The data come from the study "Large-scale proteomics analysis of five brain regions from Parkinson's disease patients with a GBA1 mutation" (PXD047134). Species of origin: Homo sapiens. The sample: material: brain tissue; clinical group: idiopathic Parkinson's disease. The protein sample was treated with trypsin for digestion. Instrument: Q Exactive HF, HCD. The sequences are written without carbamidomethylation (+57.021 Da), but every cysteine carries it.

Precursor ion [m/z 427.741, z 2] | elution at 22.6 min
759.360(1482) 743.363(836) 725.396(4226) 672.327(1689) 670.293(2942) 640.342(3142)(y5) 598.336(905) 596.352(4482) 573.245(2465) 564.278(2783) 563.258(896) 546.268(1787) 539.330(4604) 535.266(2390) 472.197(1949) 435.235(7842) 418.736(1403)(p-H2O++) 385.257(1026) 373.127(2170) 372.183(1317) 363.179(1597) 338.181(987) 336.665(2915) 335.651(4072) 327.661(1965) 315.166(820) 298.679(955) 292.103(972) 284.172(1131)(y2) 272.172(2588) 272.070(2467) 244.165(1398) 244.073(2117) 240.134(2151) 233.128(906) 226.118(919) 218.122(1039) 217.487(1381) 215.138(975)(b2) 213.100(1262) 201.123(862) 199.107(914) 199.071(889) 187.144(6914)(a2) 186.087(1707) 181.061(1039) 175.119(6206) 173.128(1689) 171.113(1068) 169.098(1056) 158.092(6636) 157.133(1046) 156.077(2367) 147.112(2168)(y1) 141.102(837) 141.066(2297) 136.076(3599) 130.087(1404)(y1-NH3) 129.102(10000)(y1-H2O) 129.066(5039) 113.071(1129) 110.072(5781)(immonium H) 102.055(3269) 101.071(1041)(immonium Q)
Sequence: TLIDQHK (tentative, 40%); or TIDQIHK (doubtful, 20%)